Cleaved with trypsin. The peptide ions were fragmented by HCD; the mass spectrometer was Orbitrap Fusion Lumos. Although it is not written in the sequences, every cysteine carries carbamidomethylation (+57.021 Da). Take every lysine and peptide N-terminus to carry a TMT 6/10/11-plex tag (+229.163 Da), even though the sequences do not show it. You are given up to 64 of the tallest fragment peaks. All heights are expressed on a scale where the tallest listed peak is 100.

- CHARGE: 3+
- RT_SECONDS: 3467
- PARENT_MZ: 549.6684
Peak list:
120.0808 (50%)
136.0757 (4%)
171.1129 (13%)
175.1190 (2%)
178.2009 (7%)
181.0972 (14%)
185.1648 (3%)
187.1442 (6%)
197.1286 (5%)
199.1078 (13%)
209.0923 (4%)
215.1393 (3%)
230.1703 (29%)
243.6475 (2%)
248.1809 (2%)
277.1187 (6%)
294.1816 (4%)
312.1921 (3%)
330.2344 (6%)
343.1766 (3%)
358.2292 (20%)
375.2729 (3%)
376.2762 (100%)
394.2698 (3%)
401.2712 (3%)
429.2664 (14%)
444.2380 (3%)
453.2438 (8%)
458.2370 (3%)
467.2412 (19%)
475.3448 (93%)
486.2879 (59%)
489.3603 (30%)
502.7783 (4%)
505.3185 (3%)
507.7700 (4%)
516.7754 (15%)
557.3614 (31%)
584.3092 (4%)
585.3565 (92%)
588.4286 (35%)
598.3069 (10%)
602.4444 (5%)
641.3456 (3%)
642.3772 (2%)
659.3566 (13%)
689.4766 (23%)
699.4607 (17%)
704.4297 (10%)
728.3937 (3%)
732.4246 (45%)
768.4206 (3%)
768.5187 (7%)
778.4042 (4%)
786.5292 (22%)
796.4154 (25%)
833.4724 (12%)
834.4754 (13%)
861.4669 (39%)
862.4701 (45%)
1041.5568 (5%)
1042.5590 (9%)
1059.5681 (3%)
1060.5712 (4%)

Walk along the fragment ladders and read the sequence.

For precursor m/z 549.6684 and charge 3+: neutral mass 1645.983 Da.

y ladder (C-terminus first), start = water + proton (19.018):
y1 376.2762: +357.2584 = K(+229.16)
y2 475.3448: +99.0686 = V
y3 588.4286: +113.0838 = L/I
y4 689.4766: +101.0480 = T
y5 786.5292: +97.0526 = P
Step from the last y ion to MH+: 860.46 = a gap that this step does not resolve

b ladder, starting at 1.007 for a proton, read from the N-terminus:
b1 358.2292: +357.2219 = Q with the terminal +229.16
b2 429.2664: +71.0372 = A
b3 486.2879: +57.0215 = G
b4 585.3565: +99.0686 = V
b5 732.4246: +147.0681 = F
b6 861.4669: +129.0423 = E
b8 1059.5681: +198.1012 = a mass that would fit P + T
What remains between the final b ion and the whole peptide (MH+, less water)? 569.41 = a gap that this step does not resolve

Matched to QAGVFEPTIVK, 1645.981 Da calc. The steps do not tell L from I, so the letters chosen there are not shown by the ladders.

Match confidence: 0.99
Fragment annotation: Imm-F (120.08); int PT-CO (171.11); int PT-H2O (181.10); int TI-CO (187.14); int TI-H2O (197.13); int PT (199.11); int TI (215.14); cleaved tag (230.17); int FE (277.12); int PTI-H2O (294.18); int PTI (312.19); a1 (330.23); b1 (358.23); y1 (376.28); a2 (401.27); b2 (429.27); y2 (475.34); b3 (486.29); a4 (557.36); b4 (585.36); y3 (588.43); y4 (689.48); a5 (704.43); b5 (732.42); y5-H2O (768.52); y5 (786.53); a6 (833.47); a6 isotope (834.48); b6 (861.47); b8-H2O (1041.56); b8 (1059.57)